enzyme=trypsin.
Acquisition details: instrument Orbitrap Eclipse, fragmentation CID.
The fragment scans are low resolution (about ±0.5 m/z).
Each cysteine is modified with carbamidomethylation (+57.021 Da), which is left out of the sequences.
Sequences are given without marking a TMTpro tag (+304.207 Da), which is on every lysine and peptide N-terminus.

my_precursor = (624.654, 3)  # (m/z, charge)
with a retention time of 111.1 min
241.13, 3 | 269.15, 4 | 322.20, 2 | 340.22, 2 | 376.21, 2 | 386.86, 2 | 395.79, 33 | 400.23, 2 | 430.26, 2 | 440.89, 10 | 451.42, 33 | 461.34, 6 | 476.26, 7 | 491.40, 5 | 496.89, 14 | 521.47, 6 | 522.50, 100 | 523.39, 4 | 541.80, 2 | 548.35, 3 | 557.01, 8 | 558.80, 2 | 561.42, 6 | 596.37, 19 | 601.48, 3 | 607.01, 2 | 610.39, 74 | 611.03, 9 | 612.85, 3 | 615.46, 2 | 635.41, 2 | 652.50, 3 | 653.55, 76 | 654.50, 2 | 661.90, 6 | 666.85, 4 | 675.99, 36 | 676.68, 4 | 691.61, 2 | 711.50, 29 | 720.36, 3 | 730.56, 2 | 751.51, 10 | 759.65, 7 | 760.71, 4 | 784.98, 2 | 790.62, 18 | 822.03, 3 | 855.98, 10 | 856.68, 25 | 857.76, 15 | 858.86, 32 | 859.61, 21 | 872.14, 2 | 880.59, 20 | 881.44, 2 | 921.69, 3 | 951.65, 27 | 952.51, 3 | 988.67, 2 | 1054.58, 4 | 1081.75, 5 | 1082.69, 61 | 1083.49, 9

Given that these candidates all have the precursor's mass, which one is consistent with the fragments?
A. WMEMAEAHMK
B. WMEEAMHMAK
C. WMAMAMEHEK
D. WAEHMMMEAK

WMEEAMHMAK, candidate B.

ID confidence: 99%
Annotation: 395.79 = y4++, 440.89 = b4++, 451.42 = y1+, 491.40 = b1+, 496.89 = y6++, 522.50 = y2+, 523.39 = y2+ iso1, 561.42 = y7++, 601.48 = b7-H2O++, 610.39 = b7++, 653.55 = y3+, 654.50 = y3+ iso1, 675.99 = b8++, 711.50 = b9++, 751.51 = b3+, 790.62 = y4+, 880.59 = b4+, 881.44 = b4+ iso1, 921.69 = y5+, 951.65 = b5+, 952.51 = b5+ iso1, 1082.69 = b6+, 1083.49 = b6+ iso1